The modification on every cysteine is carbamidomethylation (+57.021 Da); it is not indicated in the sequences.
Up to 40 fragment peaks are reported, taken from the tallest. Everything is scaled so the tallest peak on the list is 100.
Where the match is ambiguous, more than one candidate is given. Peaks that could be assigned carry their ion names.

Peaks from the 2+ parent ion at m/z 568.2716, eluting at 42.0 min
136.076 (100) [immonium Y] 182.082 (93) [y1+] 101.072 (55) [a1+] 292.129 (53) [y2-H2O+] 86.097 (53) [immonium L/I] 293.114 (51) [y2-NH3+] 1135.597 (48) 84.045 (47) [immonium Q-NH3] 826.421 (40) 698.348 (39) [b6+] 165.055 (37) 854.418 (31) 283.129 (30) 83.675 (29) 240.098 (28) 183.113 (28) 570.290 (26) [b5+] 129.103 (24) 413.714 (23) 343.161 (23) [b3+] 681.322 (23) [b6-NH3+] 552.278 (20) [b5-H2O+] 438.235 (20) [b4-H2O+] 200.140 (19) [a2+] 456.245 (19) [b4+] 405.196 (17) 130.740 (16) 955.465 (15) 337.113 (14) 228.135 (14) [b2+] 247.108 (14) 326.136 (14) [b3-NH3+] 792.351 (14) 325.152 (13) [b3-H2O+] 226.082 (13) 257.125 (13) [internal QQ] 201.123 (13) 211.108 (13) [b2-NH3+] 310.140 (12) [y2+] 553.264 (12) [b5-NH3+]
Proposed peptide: QVDLNQQQY (confident, 99%)
Modified residues: none; Formula: C48H74N14O18; Explained intensity: 63%; Protein: Importin subunit alpha-5 (KPNA1, P52294); Order taken from the database: Q1-V2

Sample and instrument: Organism of origin: Homo sapiens. The analysis was done without digesting the sample with a protease. The data come from Q Exactive HF.